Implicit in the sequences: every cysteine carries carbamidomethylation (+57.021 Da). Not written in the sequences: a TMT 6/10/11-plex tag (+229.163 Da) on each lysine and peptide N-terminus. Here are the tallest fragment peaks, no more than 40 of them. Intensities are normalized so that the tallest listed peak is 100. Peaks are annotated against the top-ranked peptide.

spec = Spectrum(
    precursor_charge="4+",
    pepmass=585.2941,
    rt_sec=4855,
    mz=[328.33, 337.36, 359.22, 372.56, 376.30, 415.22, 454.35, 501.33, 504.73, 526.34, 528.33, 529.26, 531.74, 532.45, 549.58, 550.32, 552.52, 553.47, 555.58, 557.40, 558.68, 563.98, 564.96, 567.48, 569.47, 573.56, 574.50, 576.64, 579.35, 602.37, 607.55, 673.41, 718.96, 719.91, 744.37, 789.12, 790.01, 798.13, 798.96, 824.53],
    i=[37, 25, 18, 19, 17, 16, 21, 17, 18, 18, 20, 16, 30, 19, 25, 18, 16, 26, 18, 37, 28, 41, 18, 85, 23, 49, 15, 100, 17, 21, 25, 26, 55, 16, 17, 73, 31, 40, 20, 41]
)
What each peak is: 718.96: y12++ | 798.13: y14++ +GT | 532.45: y14+++ | 501.33: b3 +TAV | 602.37: b4 +T | 673.41: b5 +A | 744.37: b6 +A | 526.34: y9++ or y14-H2O+++
Leading candidate: TAVTAAGTPCQGWAAQEPHR
Conf.: probable
Next best: none close
Modifications: only the fixed ones
Elemental formula: C97[13C]4H157N30[15N]O31S
Monoisotopic mass: 2337.1487 Da
Precursor mass error: -0.6 ppm
Cleavages seen: 5 of 19
Protein: Plasminogen (Plg, P20918)
Protein positions: 493-512
Protein's organism: Mus musculus

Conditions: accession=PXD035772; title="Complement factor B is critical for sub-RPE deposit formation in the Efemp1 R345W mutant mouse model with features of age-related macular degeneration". This sample is of Mus musculus origin. The protease used was trypsin. The instrument in this experiment was Orbitrap Fusion Lumos; ions were fragmented by CID. The fragment scans are low resolution (about ±0.5 m/z).